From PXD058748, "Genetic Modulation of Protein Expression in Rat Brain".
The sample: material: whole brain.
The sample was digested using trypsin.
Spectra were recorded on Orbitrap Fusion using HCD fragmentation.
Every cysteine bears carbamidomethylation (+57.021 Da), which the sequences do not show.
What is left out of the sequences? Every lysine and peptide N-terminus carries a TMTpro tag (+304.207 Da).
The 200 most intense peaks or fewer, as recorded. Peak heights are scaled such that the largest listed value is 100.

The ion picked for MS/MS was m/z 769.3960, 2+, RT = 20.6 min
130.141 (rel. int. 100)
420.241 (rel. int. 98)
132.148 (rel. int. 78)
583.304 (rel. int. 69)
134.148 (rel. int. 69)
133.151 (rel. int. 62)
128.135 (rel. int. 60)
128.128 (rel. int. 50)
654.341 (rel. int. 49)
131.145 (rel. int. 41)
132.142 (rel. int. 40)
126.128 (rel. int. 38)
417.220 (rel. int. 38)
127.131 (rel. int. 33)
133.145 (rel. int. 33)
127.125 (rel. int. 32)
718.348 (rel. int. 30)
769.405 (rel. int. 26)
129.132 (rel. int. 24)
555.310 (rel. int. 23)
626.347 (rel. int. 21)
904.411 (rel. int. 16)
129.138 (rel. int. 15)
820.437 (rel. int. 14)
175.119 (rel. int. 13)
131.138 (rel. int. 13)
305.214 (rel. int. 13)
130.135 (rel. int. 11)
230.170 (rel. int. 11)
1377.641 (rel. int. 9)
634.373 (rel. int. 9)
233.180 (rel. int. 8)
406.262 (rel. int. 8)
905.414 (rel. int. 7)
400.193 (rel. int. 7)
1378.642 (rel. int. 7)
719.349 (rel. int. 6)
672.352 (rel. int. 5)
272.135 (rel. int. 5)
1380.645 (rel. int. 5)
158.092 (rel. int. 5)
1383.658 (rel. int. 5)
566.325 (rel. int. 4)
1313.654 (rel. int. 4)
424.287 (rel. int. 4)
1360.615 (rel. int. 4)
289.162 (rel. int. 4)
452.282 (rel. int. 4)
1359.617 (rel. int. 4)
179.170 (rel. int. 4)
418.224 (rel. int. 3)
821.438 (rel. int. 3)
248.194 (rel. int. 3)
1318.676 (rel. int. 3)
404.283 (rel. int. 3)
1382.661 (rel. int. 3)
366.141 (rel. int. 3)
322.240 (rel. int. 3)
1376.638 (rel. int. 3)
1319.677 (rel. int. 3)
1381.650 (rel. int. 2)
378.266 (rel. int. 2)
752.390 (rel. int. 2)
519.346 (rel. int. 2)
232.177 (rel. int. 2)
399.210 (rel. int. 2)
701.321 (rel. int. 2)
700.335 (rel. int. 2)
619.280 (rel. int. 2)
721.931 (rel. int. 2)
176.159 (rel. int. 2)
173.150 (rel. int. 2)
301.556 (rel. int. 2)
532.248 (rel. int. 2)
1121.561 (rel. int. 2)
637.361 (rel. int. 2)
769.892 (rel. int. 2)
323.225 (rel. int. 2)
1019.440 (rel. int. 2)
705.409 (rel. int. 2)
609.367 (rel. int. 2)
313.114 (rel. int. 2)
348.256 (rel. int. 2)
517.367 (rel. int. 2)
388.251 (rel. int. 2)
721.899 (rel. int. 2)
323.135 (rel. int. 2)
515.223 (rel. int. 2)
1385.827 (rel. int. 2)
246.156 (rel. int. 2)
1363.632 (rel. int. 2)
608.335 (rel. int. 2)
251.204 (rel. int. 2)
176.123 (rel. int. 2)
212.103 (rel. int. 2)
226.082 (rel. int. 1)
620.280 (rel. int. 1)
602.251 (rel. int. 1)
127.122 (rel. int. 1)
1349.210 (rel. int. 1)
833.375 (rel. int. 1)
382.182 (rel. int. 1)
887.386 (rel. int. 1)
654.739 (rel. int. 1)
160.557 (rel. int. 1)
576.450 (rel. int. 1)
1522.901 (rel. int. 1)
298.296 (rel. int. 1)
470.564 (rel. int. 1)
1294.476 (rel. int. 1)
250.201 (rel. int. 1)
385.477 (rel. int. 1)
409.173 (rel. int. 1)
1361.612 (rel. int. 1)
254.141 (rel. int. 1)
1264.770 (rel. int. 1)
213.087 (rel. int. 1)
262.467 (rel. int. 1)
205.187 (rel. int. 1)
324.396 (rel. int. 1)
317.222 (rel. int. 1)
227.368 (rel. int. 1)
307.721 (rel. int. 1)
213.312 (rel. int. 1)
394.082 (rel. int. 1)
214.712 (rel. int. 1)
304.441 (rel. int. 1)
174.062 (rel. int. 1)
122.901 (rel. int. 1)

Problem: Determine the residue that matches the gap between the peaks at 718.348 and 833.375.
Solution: The spacing of 115.027 matches aspartate (D), whose residue mass is 115.027.

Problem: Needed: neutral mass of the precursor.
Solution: (m/z − 1.00728) × 2 = 1536.777 Da.

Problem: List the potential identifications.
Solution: TLDADVSDQNR - 0.99

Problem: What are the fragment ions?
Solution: [(130.141, "reporter"), (132.148, "reporter"), (134.148, "reporter"), (133.151, "reporter"), (128.135, "reporter"), (128.128, "reporter"), (131.145, "reporter"), (132.142, "reporter"), (126.128, "reporter"), (417.220, "y3+"), (127.131, "reporter"), (133.145, "reporter"), (127.125, "reporter"), (718.348, "y6+"), (129.132, "reporter"), (904.411, "y8+"), (129.138, "reporter"), (820.437, "b5+"), (175.119, "y1+"), (131.138, "reporter"), (305.214, "cleaved tag"), (130.135, "reporter"), (634.373, "b3+"), (406.262, "b1+"), (905.414, "y8+ 13C"), (400.193, "y3-NH3+"), (719.349, "y6+ 13C"), (272.135, "y2-NH3+"), (158.092, "y1-NH3+"), (289.162, "y2+"), (418.224, "y3+ 13C"), (821.438, "b5+ 13C"), (378.266, "a1+"), (519.346, "b2+"), (399.210, "y3-H2O+"), (701.321, "y6-NH3+"), (700.335, "y6-H2O+"), (619.280, "y5+"), (532.248, "y4+"), (1121.561, "b8+"), (1019.440, "y9+"), (705.409, "b4+"), (515.223, "y4-NH3+"), (176.123, "y1+ 13C"), (620.280, "y5+ 13C"), (602.251, "y5-NH3+"), (127.122, "reporter"), (833.375, "y7+"), (887.386, "y8-NH3+")]

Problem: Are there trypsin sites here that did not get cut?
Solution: No, none.

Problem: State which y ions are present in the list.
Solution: y1, y2, y3, y4, y5, y6, y7, y8 and y9.